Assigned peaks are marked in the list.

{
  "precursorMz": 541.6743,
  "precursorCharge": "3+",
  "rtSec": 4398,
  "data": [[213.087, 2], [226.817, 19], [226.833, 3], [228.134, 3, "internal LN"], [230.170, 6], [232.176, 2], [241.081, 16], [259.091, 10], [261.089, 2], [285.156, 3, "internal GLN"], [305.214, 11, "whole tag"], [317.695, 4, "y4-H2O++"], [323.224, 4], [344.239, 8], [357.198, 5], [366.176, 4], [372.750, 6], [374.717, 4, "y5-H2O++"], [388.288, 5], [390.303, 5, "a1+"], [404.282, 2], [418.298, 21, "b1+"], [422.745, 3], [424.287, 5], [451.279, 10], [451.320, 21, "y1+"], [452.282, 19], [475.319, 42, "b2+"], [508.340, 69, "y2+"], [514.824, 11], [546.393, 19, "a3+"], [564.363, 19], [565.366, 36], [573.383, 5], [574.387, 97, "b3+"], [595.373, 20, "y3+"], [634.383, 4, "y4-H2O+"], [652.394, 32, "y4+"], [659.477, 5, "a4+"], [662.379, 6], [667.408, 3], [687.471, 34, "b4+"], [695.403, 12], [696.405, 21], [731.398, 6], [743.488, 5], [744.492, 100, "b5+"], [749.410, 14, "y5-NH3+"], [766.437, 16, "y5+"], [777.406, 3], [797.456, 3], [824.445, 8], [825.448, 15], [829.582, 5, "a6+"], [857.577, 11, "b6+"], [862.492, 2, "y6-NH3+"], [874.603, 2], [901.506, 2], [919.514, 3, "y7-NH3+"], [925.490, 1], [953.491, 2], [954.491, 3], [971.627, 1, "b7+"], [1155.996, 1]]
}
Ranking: {"[+304.2071]-IGVLGLNGSGK[+304.2071]": "99%"}
Modifications: a TMTpro tag on the N-terminus and a TMTpro tag on K11
Elemental formula: C60[13C]14H129N15[15N]4O20
Share of listed intensity explained: 65%
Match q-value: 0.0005
Protein's organism: Bdellovibrio bacteriovorus

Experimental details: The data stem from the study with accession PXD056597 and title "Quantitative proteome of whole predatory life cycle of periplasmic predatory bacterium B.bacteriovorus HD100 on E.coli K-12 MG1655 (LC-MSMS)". Taxon: Bdellovibrio bacteriovorus HD100. Conditions of this sample: strain: HD100 and K-12 MG1655; material: cell pellet; genotype: wild type; medium: Ca/HEPES buffer. Protease for the digest: trypsin. These spectra were measured on Orbitrap Fusion Lumos.